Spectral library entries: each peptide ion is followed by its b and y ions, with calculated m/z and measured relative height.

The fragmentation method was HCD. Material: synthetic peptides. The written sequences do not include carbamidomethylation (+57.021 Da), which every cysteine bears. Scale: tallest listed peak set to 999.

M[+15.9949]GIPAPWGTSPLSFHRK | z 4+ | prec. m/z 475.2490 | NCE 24
(147.113 47) (y(1))
(205.064 32) (b(2))
(303.214 22) (y(2))
(318.148 307) (b(3))
(415.201 98) (b(4))
(440.273 22) (y(3))
(442.759 144) (y(7)++)
(471.586 755) (y(12)+++)
(486.238 358) (b(5))
(527.616 29) (y(14)+++)
(536.799 110) (y(9)++)
(565.309 999) (y(10)++)
(565.311 999) (y(15)+++)
(583.291 184) (b(6))
(587.341 19) (y(4))
(658.349 517) (y(11)++)
(674.373 52) (y(5))
(706.875 168) (y(12)++)
(742.394 16) (y(13)++)
(884.510 34) (y(7))

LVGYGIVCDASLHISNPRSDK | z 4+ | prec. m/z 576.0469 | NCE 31
(147.113 73) (y(1))
(169.096 24) (y(4)+++)
(213.160 485) (b(2))
(270.181 215) (b(3))
(351.853 16) (y(9)+++)
(402.204 19) (y(7)++)
(418.558 7) (y(11)+++)
(433.245 24) (b(4))
(442.237 38) (y(12)+++)
(458.746 35) (y(8)++)
(480.579 8) (y(13)+++)
(490.266 80) (b(5))
(505.273 14) (y(4))
(527.275 176) (y(9)++)
(533.923 87) (y(14)+++)
(566.946 144) (y(15)+++)
(583.817 39) (y(10)++)
(602.326 116) (y(5))
(603.350 73) (b(6))
(604.640 11) (y(16)+++)
(623.648 24) (y(17)+++)
(627.333 120) (y(11)++)
(662.852 238) (y(12)++)
(678.002 21) (y(18)+++)
(697.009 10) (y(19)+++)
(716.369 81) (y(6))
(720.365 361) (y(13)++)
(730.032 9) (y(20)+++)
(749.890 17) (b(14)++)
(800.381 958) (y(14)++)
(803.401 235) (y(7))
(849.915 999) (y(15)++)
(850.427 879) (b(16)++)
(906.457 62) (y(16)++)
(916.485 134) (y(8))
(934.968 375) (y(17)++)
(1045.010 22) (y(19)++)
(1048.513 13) (b(10))
(1053.544 120) (y(9))
(1166.628 17) (y(10))
(1253.660 30) (y(11))
(1324.697 16) (y(12))
(1439.724 13) (y(13))

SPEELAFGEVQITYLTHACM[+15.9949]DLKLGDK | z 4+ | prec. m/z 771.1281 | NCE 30
(147.113 198) (y(1))
(185.092 76) (b(2))
(314.135 88) (b(3))
(319.161 57) (y(3))
(432.245 172) (y(4))
(443.177 64) (b(4))
(556.261 66) (b(5))
(583.781 55) (y(10)++)
(627.298 410) (b(6))
(632.318 59) (y(16)+++)
(652.310 86) (y(11)++)
(673.424 65) (y(6))
(702.834 59) (y(12)++)
(759.376 197) (y(13)++)
(774.367 218) (b(7))
(831.388 248) (b(8))
(840.908 477) (y(14)++)
(891.432 999) (y(15)++)
(947.974 667) (y(16)++)
(960.431 762) (b(9))
(1012.003 365) (y(17)++)
(1059.499 198) (b(10))
(1061.537 175) (y(18)++)
(1154.569 180) (y(20)++)
(1187.558 161) (b(11))

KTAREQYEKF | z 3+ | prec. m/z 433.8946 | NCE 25
(166.086 204) (y(1))
(230.150 5) (b(2))
(293.669 3) (b(5)++)
(294.181 65) (y(2))
(357.698 9) (b(6)++)
(423.224 34) (y(3))
(439.230 26) (b(7)++)
(500.248 7) (y(7)++)
(503.751 131) (b(8)++)
(535.767 202) (y(8)++)
(567.799 174) (b(9)++)
(586.287 999) (y(4))
(586.291 999) (y(9)++)
(714.389 10) (b(6))
(877.453 15) (b(7))
(1006.495 77) (b(8))

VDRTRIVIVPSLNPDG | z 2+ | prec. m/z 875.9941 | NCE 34
(191.066 26) (y(2))
(288.119 715) (y(3))
(371.204 75) (b(3))
(402.162 106) (y(4))
(477.298 84) (b(8)++)
(526.832 196) (b(9)++)
(575.359 58) (b(10)++)
(618.875 216) (b(11)++)
(675.417 151) (b(12)++)
(699.331 135) (y(7))
(732.438 723) (b(13)++)
(768.946 321) (y(14)++)
(780.965 134) (b(14)++)
(798.399 53) (y(8))
(838.478 999) (b(15)++)
(840.505 48) (b(7))
(953.589 66) (b(8))
(1052.657 126) (b(9))
(1349.826 74) (b(12))
(1463.869 75) (b(13))

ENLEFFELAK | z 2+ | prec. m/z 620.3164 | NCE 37
(147.113 514) (y(1))
(218.150 840) (y(2))
(244.093 999) (b(2))
(304.176 9) (y(5)++)
(331.234 840) (y(3))
(357.177 145) (b(3))
(377.710 10) (y(6)++)
(460.277 457) (y(4))
(486.219 12) (b(4))
(607.345 494) (y(5))
(754.413 605) (y(6))
(780.356 5) (b(6))
(883.456 300) (y(7))
(996.540 102) (y(8))
(1110.583 9) (y(9))

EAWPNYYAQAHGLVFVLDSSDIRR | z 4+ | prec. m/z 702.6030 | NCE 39
(175.119 999) (y(1))
(201.087 149) (b(2))
(222.656 379) (y(3)++)
(280.169 126) (y(4)++)
(331.220 45) (y(2))
(367.201 553) (y(6)++)
(424.715 54) (y(7)++)
(444.304 370) (y(3))
(481.257 87) (y(8)++)
(538.630 161) (y(14)+++)
(562.309 89) (y(15)+++)
(604.325 147) (y(10)++)
(628.674 79) (y(17)+++)
(646.363 64) (y(5))
(653.859 121) (y(11)++)
(683.029 55) (y(18)+++)
(710.401 116) (y(12)++)
(733.395 493) (y(6))
(738.912 553) (y(13)++)
(807.442 462) (y(14)++)
(842.960 490) (y(15)++)
(848.422 133) (y(7))
(878.431 49) (b(23)+++)
(906.989 193) (y(16)++)
(942.508 429) (y(17)++)
(961.506 140) (y(8))
(1024.040 237) (y(18)++)
(1105.571 112) (y(19)++)
(1162.593 119) (y(20)++)
(1207.643 70) (y(10))

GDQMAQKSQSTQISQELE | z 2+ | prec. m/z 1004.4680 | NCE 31
(148.060 503) (y(1))
(173.056 148) (b(2))
(261.145 385) (y(2))
(301.114 999) (b(3))
(390.187 75) (y(3))
(432.155 284) (b(4))
(503.192 357) (b(5))
(581.761 81) (b(11)++)
(631.250 185) (b(6))
(645.791 73) (b(12)++)
(759.345 134) (b(7))
(846.377 223) (b(8))
(974.436 160) (b(9))

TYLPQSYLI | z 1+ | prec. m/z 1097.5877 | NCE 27
(265.118 103) (b(2))
(378.202 42) (b(3))
(690.346 71) (b(6))
(720.393 999) (y(6))
(833.477 110) (y(7))
(853.409 139) (b(7))
(966.493 73) (b(8))

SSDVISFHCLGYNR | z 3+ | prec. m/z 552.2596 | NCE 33
(175.071 368) (b(2))
(175.119 118) (y(1))
(289.162 75) (y(2))
(290.098 677) (b(3))
(389.167 146) (b(4))
(452.225 83) (y(3))
(460.214 940) (y(7)++)
(509.247 448) (y(4))
(533.748 326) (y(8)++)
(577.264 852) (y(9)++)
(622.331 387) (y(5))
(633.806 820) (y(10)++)
(683.340 270) (y(11)++)
(740.854 487) (y(12)++)
(782.361 999) (y(6))
(784.370 174) (y(13)++)
(919.420 529) (y(7))
(1066.489 172) (y(8))
(1153.521 394) (y(9))
(1266.605 52) (y(10))

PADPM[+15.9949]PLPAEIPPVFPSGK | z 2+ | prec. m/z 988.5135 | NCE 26
(204.134 16) (y(2))
(284.124 59) (b(3))
(381.177 27) (b(4))
(388.219 470) (y(4))
(528.212 327) (b(5))
(535.287 181) (y(5))
(619.843 10) (y(12)++)
(724.911 43) (y(14)++)
(731.409 57) (y(7))
(738.349 438) (b(7))
(798.429 33) (y(15)++)
(828.461 828) (y(8))
(835.402 13) (b(8))
(846.955 999) (y(16)++)
(904.469 145) (y(17)++)
(906.439 44) (b(9))
(941.545 75) (y(9))
(1035.482 64) (b(10))
(1070.588 50) (y(10))
(1141.625 34) (y(11))
(1148.566 454) (b(11))
(1238.678 560) (y(12))
(1245.618 14) (b(12))
(1351.762 13) (y(13))
(1441.740 65) (b(14))
(1448.815 267) (y(14))
(1588.808 87) (b(15))

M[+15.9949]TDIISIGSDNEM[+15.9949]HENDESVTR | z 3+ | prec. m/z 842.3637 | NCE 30
(175.119 235) (y(1))
(249.090 849) (b(2))
(276.167 90) (y(2))
(364.117 898) (b(3))
(375.235 50) (y(3))
(462.267 163) (y(4))
(477.201 605) (b(4))
(543.744 95) (y(9)++)
(590.285 113) (b(5))
(591.310 252) (y(5))
(617.262 69) (y(10)++)
(706.337 128) (y(6))
(738.805 190) (y(12)++)
(796.318 82) (y(13)++)
(820.380 243) (y(7))
(839.834 173) (y(14)++)
(868.345 747) (y(15)++)
(924.887 278) (y(16)++)
(949.422 300) (y(8))
(968.403 999) (y(17)++)
(1024.945 457) (y(18)++)
(1081.487 73) (y(19)++)
(1086.481 267) (y(9))
(1139.000 133) (y(20)++)
(1233.516 96) (y(10))

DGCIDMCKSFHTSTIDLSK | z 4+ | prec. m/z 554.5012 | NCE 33
(147.113 999) (y(1))
(173.056 422) (b(2))
(234.145 788) (y(2))
(333.086 438) (b(3))
(347.229 464) (y(3))
(462.256 494) (y(4))
(501.267 122) (y(9)++)
(552.269 109) (y(14)+++)
(574.801 87) (y(10)++)
(575.340 107) (y(5))
(590.611 487) (y(15)+++)
(628.306 531) (y(16)+++)
(676.388 274) (y(6))
(681.650 80) (y(17)+++)
(682.364 260) (y(12)++)
(762.380 485) (y(13)++)
(763.420 599) (y(7))
(827.900 504) (y(14)++)
(864.467 654) (y(8))
(885.413 637) (y(15)++)
(1001.526 113) (y(9))
(1235.627 122) (y(11))